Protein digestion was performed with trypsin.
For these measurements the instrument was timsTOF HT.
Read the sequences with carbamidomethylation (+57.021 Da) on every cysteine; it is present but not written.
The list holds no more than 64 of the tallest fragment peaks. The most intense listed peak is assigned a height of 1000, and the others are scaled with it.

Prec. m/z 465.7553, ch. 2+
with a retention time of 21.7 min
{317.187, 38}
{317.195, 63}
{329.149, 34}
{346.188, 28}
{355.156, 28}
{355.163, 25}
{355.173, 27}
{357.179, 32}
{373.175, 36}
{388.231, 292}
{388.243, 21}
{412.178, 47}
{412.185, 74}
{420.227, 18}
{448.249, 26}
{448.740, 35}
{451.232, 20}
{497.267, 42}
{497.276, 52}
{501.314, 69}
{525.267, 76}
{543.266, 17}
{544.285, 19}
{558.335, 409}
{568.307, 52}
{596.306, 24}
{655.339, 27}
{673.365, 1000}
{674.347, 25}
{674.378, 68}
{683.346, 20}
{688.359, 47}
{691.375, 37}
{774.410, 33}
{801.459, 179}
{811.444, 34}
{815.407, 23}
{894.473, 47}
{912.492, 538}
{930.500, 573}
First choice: EKDGLAAAR
Match probability: 0.99
PTMs: none; Theoretical neutral mass: 929.4930 Da; Mass error: +3.2 ppm; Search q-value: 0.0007; Precursor neutral mass: 929.496 Da
Fragment annotation: 317.195: y3; 355.163: b3-18; 357.179: int DGLA; 373.175: b3; 388.231: y4; 412.185: b4-18; 501.314: y5; 525.267: b5-18; 558.335: y6; 596.306: b6-18; 673.365: y7; 801.459: y8; 930.500: prec